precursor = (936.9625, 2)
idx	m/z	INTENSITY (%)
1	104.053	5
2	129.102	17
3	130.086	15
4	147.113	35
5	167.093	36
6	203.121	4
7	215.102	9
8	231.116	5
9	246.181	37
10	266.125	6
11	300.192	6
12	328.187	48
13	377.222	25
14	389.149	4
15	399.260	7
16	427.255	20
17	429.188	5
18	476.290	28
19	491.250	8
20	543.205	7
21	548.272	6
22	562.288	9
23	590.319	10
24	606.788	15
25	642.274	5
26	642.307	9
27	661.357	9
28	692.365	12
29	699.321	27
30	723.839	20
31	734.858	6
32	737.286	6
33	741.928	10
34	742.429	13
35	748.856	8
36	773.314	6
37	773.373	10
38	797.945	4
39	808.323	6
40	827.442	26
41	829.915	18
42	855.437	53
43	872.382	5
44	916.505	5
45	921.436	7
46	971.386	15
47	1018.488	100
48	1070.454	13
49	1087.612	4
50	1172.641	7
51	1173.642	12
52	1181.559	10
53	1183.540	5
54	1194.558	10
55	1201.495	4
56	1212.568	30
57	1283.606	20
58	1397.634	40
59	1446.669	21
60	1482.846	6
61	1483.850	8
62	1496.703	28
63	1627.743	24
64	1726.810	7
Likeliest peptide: VDIVYAH(+57.02)PNDTDVMVK (prob. 0.90)
Modifications: carbamidomethylation on H7
Molecular formula: C82H129N21O27S
Theoretical neutral mass: 1871.9087 Da
Precursor mass error: +0.9 ppm
Intensity explained: 81%
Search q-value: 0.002
Protein's organism: Sulfurospirillum multivorans
Stretches of unproven order: V1-D2, N9-D10, T11-D12
Annotation: Imm-M (104.053); y1-H2O (129.102); y1-NH3 (130.086); y1 (147.113); int(VM-CO) (203.121); b2 (215.102); int(VM) (231.116); y2 (246.181); int(AH(+57.02)) (266.125); a3 (300.192); b3 (328.187); y3 (377.222); a4 (399.260); b4 (427.255); int(YAH(+57.02)) (429.188); y4 (476.290); int(DIVY) (491.250); int(PNDTD) (543.205); b5 (590.319); y10++ (606.788); int(PNDTDV) (642.274); y11++ (642.307); b6 (661.357); y6 (692.365); b12++ (699.321); y12++ (723.839); b13++ (748.856); y13++ (773.373); a7 (827.442); y14++ (829.915); b7 (855.437); y8 (921.436); y9 (1018.488); b10 (1181.559); y10-H2O (1194.558); y10 (1212.568); y11 (1283.606); b12 (1397.634); y12 (1446.669); b13 (1496.703); b14 (1627.743); b15 (1726.810)

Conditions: Species listed for the study: Sulfurospirillum multivorans and Sulfurospirillum cavolei NBRC 109482. The protein sample was treated with trypsin for digestion. Instrument: Orbitrap Fusion (fragmentation by HCD).